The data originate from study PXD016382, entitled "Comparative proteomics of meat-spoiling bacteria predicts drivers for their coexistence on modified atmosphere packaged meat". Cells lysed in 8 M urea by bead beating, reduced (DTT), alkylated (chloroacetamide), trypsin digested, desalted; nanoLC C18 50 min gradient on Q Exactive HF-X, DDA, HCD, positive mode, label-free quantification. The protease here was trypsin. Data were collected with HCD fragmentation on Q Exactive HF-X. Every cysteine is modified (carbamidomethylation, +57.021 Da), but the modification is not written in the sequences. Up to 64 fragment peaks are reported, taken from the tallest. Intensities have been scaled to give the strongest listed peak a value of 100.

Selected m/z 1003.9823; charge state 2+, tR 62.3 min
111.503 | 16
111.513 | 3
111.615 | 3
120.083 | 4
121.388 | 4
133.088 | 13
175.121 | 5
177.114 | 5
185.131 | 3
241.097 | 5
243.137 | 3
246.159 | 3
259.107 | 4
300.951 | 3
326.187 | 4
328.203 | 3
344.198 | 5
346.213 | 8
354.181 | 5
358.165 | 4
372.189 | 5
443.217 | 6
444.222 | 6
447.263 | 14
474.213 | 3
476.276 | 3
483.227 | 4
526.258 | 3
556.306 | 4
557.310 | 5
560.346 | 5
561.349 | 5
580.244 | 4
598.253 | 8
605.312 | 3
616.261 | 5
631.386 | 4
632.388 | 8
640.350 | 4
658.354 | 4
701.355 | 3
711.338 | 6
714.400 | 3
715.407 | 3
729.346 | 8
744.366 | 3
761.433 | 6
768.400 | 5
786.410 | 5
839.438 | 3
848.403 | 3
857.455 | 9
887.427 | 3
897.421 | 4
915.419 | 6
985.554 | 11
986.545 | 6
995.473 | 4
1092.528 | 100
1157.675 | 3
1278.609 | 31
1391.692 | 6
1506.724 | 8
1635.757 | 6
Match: GGGSIEDLWPFNEEMVAR
ID confidence: very strong
Chemical formula: C88H131N23O29S | Mass error: +14.8 ppm | Backbone bonds with an ion: 11 of 17 | From protein: Exodeoxyribonuclease 7 large subunit (xseA, A0A2R8A1P5) | Neutral mass: 2005.950 Da
Annotated peaks:
- imm. F, 120.083
- y1, 175.121
- b4-H2O, 241.097
- internal-IE, 243.137
- y2, 246.159
- b4, 259.107
- y3-NH3, 328.203
- a5, 344.198
- b5-H2O, 354.181
- internal-IED, 358.165
- b5, 372.189
- b6-H2O, 483.227
- b7-H2O, 598.253
- y5, 605.312
- b7, 616.261
- a8, 701.355
- b8-H2O, 711.338
- b8, 729.346
- y7, 848.403
- b9-H2O, 897.421
- y8, 995.473
- y9, 1092.528
- y10, 1278.609
- y11, 1391.692
- y12, 1506.724
- y13, 1635.757